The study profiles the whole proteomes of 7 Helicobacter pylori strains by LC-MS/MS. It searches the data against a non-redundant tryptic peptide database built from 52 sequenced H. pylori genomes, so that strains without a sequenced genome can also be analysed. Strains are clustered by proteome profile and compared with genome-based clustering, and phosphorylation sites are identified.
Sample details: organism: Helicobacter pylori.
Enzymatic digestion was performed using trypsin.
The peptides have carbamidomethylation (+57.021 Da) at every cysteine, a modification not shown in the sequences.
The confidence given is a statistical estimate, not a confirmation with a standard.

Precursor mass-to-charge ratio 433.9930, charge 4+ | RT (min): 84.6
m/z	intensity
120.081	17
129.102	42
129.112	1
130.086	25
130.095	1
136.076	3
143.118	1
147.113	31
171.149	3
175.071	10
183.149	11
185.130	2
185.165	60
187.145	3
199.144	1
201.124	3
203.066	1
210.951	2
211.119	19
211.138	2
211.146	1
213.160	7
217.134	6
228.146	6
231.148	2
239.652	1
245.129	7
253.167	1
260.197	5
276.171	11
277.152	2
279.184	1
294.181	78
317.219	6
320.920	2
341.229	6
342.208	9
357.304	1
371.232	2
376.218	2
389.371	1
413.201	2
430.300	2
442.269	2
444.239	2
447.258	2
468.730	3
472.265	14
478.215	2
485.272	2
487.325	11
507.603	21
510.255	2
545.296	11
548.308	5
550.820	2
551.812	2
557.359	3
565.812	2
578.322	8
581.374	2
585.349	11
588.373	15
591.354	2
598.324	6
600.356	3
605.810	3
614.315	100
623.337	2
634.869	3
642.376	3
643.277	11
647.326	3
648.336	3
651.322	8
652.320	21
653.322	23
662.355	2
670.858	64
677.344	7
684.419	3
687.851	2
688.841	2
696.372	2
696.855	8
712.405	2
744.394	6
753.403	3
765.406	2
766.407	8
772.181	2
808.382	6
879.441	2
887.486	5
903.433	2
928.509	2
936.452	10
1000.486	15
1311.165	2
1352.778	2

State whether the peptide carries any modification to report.
The answer is no.

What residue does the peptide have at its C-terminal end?
K, lysine.

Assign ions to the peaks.
147.113 y1 +K; 294.181 y2 +F; 936.452 y8; 468.730 y8^2+; 507.603 y13^3+; 545.296 y14^3+ +I; 213.160 b2 +VI; 684.419 b6; 129.102 y1-18; 130.086 y1-17; 276.171 y2-18; 277.152 y2-17; 185.165 a2; 578.322 prec^3+; 341.229 int IAR; 472.265 int ARPF; 120.081 immonium F; 129.112 immonium R

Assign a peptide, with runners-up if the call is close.
VIARPFIGANREDFK
Match confidence: 99%

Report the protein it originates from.
Phosphopentomutase (deoB, A0AAE7P4R6, Helicobacter pylori), residues 211 to 225.

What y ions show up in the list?
y1, y2, y8, y13 and y14.

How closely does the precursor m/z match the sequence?
Calculation gives m/z 433.9928, hence an error of +0.5 ppm.

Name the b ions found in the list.
b2 and b6.